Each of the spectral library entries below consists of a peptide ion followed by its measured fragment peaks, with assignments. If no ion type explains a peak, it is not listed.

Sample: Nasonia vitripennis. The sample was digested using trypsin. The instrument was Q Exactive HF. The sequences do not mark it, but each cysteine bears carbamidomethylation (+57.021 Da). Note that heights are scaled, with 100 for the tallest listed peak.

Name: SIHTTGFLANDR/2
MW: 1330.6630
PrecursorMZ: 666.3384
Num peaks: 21
110.071 94 immonium H
173.128 21 a2
175.119 34 y1
221.103 7 int(HT-H2O)
239.113 28 int(HT)
251.150 28 int(IH)
320.170 31 b3-H2O
338.181 51 b3
439.228 13 b4
475.226 9 y4
522.266 8 b5-H2O
557.274 75 y10-H2O 2+
566.279 58 y10 2+
588.306 10 y5
657.332 27 parent-H2O 2+
735.379 11 y6
792.398 41 y7
875.432 7 y8-H2O
893.444 68 y8
994.492 100 y9
1131.555 15 y10
Estimated confidence: 99%